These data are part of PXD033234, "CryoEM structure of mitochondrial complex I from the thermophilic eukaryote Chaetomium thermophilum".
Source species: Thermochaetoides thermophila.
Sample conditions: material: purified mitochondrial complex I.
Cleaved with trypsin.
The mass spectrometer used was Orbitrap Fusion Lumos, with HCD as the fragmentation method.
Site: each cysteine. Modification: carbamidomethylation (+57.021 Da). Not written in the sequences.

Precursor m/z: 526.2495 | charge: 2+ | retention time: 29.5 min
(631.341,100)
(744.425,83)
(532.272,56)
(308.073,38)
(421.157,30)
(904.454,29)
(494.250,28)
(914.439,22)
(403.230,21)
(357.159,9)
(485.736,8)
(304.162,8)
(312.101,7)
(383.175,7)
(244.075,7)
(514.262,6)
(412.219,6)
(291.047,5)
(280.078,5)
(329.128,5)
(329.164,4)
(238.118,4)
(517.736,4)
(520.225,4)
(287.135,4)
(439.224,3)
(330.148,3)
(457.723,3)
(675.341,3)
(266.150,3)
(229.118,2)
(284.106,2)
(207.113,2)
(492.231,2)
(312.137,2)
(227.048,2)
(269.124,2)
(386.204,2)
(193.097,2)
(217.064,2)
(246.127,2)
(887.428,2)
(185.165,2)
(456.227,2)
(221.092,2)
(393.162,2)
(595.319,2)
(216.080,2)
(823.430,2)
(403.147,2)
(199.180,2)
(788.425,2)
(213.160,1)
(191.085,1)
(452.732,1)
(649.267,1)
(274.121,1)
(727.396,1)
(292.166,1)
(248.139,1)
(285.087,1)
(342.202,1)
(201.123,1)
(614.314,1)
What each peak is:
185.165 internal LV-CO
201.123 internal VE-CO
213.160 internal LV
229.118 internal VE
244.075 b2-CH4SO
246.127 internal CL-CO
274.121 internal CL
280.078 a2
287.135 y2-NH3
304.162 y2
308.073 b2
342.202 internal LVE
357.159 b3-CH4SO
386.204 y3-NH3
393.162 a3
403.147 b3-H2O
403.230 y3
421.157 b3
452.732 y7++
456.227 b4-CH4SO
492.231 a4
494.250 prec-CH4SO++
514.262 y4-H2O
517.736 prec-NH3++
520.225 b4
532.272 y4
614.314 y5-NH3
631.341 y5
649.267 b5
727.396 y6-NH3
744.425 y6
887.428 y7-NH3
904.454 y7
Plausible peptides:
1) M[+15.9949]CLVEVER, 99%
Mods: oxidation on M1
Precursor mass error: +0.6 ppm
Explained intensity: 80%
Bonds covered: 6 of 7
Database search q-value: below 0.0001
Protein: NADH-ubiquinone oxidoreductase 78 kDa subunit, mitochondrial (CTHT_0005960, G0RYA1)
Residues: 87-94
Measured neutral mass: 1050.484 Da